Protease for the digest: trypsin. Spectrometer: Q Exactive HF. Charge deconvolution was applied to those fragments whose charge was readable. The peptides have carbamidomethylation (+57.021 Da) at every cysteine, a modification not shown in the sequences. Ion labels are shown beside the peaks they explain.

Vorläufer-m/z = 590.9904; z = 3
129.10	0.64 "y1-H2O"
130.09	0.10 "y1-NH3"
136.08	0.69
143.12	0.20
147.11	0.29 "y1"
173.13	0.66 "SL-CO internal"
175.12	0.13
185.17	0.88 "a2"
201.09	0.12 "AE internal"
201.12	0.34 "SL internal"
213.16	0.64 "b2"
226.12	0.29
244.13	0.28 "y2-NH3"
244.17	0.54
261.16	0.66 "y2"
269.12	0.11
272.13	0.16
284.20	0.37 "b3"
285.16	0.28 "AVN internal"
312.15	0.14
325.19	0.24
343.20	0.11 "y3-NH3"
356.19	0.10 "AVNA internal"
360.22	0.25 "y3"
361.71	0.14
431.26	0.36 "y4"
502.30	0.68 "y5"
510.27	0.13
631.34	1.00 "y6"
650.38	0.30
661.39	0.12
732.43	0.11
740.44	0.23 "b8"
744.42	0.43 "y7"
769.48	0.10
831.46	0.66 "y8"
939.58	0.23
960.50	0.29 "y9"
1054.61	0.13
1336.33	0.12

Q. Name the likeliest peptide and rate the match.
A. VIAVNATAAESLEAAVNK
Posterior probability: 99%
Alternatives: none found

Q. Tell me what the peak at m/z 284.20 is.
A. Assignment for m/z 284.20: b3, i.e. the first 3 residues (VIA), charge 1+.